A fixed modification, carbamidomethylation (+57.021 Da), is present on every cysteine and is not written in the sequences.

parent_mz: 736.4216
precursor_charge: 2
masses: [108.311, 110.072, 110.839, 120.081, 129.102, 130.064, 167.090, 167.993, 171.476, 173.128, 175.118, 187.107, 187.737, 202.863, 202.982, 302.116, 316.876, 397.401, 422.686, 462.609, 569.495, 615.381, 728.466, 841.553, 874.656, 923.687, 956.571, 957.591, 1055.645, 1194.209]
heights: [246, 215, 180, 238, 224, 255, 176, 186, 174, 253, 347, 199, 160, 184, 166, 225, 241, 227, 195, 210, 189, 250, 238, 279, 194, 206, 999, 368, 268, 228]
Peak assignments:
m/z 173.128: a2
m/z 175.118: y1
m/z 615.381: y5
m/z 728.466: y6
m/z 841.553: y7
m/z 956.571: y8
m/z 1055.645: y9
Proposed peptides:
- LSTDVDLIVEVLR | 0.99
PTMs: none
Calculated mass: 1470.8294 Da
Matched intensity: 35%
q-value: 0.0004
Source protein: La-related protein 4B (LARP4B, Q92615)
Protein positions: 203-215
Neutral mass: 1470.829 Da
Residues the ladder does not order: L1-D4, V9-L12

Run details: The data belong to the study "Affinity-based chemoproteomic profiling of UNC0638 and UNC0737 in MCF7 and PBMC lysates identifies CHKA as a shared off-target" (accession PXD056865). Organism(s): Homo sapiens. Recorded for this sample: strain: MCF7; material: whole cell lysate; extract: affinity pull-down on immobilised UNC0965 (biotinylated UNC0638). The proteins had been digested by trypsin. The peptides were measured on Q Exactive. Fragment peaks have been charge-reduced to 1+ wherever their charge could be determined.